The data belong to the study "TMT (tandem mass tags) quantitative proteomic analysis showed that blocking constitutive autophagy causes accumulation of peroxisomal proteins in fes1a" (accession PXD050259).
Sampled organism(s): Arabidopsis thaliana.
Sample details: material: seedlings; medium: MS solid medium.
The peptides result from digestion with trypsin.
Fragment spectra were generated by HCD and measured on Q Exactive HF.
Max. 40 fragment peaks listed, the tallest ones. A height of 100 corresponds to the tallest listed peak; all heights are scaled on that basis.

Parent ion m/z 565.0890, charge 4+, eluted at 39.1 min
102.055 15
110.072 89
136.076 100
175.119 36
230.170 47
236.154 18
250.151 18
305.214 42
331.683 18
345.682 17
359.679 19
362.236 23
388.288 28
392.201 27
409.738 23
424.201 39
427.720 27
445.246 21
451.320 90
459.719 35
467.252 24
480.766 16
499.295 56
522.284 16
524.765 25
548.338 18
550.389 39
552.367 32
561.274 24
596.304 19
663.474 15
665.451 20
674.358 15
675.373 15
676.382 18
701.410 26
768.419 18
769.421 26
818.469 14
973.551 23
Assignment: [TMTpro]-REIDDDNK[TMTpro]IVK[TMTpro] 0.99
Mods: a TMTpro tag on the N-terminus, a TMTpro tag on K8 and a TMTpro tag on K11
Formula: C80[13C]21H172N20[15N]6O30
Explained intensity: 24%
Order not shown by the fragments: R1-D4, N7-K8
Matched peaks: 102.055: immonium E, 305.214: tag ion, 409.738: b4^2+, 451.320: y1, 467.252: b5^2+, 524.765: b6^2+, 550.389: y2, 663.474: y3, 818.469: b4